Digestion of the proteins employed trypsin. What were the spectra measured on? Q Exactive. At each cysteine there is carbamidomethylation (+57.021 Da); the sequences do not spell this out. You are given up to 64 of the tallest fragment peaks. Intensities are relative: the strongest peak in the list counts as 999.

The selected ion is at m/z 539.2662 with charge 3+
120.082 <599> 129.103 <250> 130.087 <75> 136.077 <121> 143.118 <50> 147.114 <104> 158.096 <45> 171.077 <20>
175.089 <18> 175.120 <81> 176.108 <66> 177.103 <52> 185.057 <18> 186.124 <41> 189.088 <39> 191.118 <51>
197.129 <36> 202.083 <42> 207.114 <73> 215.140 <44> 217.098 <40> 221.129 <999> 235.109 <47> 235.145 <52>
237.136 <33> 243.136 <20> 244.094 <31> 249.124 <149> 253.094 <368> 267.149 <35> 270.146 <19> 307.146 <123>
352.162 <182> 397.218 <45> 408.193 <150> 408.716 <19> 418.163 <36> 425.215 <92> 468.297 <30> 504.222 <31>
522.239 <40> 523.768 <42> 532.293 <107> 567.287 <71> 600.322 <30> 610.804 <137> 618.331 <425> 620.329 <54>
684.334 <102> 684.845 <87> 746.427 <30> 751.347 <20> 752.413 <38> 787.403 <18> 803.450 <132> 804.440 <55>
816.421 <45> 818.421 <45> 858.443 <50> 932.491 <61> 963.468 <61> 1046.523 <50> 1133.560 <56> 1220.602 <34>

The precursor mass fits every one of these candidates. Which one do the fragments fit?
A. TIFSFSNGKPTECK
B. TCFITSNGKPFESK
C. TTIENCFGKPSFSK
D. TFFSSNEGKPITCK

Final answer: D, TFFSSNEGKPITCK. b and y ion matches: 3 for A, 2 for B, 1 for C and 15 for D.

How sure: 99%
Fragment annotation:
- 147.114: y1+ +K
- 307.146: y2+ +C
- 408.193: y3+ +T
- 618.331: y5+ +PI
- 746.427: y6+ +K
- 803.450: y7+ +G
- 932.491: y8+ +E
- 1046.523: y9+ +N
- 523.768: y9++
- 1133.560: y10+ +S
- 567.287: y10++
- 1220.602: y11+ +S
- 610.804: y11++
- 684.334: y12++ +F
- 249.124: b2+ +TF
- 129.103: y1-H2O+
- 130.087: y1-NH3+
- 600.322: y5-H2O+
- 221.129: a2+
- 186.124: GK internal
- 197.129: IT-H2O internal
- 202.083: SN internal
- 207.114: FS-CO internal
- 215.140: IT internal
- 217.098: FS-H2O internal
- 235.109: FS internal
- 244.094: NE internal
- 120.082: F immonium